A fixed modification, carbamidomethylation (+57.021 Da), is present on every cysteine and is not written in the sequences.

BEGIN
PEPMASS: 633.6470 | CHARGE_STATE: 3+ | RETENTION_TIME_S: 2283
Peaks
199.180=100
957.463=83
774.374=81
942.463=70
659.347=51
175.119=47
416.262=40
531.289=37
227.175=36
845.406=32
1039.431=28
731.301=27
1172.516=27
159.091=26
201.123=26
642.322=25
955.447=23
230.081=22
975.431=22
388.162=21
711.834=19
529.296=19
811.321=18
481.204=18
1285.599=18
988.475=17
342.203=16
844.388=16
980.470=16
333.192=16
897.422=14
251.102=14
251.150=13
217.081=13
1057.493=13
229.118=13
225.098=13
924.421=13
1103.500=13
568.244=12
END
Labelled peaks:
| m/z | ion |
|---|---|
| 175.12 | y1 +R |
| 774.37 | y6 |
| 845.41 | y7 +A |
| 942.46 | y8 +P |
| 1057.49 | y9 +D |
| 1172.52 | y10 +D |
| 1285.60 | y11 +L |
| 711.83 | y12²⁺ +H |
| 227.18 | b2 +IL |
| 957.46 | b8 |
| 642.32 | y5-H2O |
| 199.18 | a2 |
| 201.12 | int LD-CO |
| 225.10 | int SH |
| 229.12 | int LD |
| 251.10 | int YS |
| 251.15 | int HL |
| 388.16 | int YSH |
| 481.20 | int HLDD |
Peptide: ILYSHLDDPANQDIER (prob. 0.99)
Mods: none; Mass error: +1.1 ppm; Share of listed intensity explained: 59%; Cleavages seen: 9 of 15; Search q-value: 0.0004

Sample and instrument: The protease here was trypsin. The experiment used Orbitrap Fusion Lumos as its mass spectrometer.